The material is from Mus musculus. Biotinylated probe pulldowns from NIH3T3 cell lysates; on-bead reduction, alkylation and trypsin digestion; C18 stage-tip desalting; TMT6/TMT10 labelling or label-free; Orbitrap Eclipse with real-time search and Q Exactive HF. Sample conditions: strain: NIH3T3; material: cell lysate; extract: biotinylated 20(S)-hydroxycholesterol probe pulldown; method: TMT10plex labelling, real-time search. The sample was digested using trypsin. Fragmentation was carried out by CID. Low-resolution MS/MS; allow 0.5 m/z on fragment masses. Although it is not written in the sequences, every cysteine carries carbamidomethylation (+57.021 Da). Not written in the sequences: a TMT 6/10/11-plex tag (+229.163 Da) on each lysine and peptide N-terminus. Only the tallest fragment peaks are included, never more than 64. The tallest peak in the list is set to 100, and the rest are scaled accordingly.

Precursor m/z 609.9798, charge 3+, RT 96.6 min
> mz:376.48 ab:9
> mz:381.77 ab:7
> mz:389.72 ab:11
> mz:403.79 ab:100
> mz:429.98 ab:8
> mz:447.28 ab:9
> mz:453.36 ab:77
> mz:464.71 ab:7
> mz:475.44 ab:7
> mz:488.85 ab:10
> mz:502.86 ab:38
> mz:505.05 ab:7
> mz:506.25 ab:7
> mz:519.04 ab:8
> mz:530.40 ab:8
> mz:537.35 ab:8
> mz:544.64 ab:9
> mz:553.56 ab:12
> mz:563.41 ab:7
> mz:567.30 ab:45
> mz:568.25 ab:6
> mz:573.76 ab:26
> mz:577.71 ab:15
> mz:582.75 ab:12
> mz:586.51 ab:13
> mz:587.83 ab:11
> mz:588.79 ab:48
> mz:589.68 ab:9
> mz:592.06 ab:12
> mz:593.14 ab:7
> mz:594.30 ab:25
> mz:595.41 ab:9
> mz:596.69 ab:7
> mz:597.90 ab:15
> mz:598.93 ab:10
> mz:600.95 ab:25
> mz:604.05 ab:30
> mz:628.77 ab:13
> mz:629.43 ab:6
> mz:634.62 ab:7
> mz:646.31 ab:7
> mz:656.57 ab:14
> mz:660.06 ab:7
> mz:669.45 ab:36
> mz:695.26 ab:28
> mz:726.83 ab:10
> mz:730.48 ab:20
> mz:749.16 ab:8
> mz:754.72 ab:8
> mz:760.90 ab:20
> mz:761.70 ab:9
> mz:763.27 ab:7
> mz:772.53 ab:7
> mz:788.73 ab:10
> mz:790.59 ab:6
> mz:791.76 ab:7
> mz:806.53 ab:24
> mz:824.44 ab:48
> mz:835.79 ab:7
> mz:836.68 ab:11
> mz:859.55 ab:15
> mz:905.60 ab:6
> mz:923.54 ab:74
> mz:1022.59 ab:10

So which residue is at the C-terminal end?
Arginine [R].

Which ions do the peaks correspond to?
403.79 [b4 2+], 453.36 [b5 2+], 502.86 [b6 2+], 506.25 [b2], 537.35 [y5], 567.30 [b7 2+], 594.30 [y6], 595.41 [y6 M+1], 604.05 [precursor-H2O 3+], 669.45 [b3], 695.26 [y7], 806.53 [b4], 824.44 [y8], 905.60 [b5], 923.54 [y9], 1022.59 [y10]

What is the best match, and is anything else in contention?
IYYHVVETGSM(+15.99)GAR (0.99)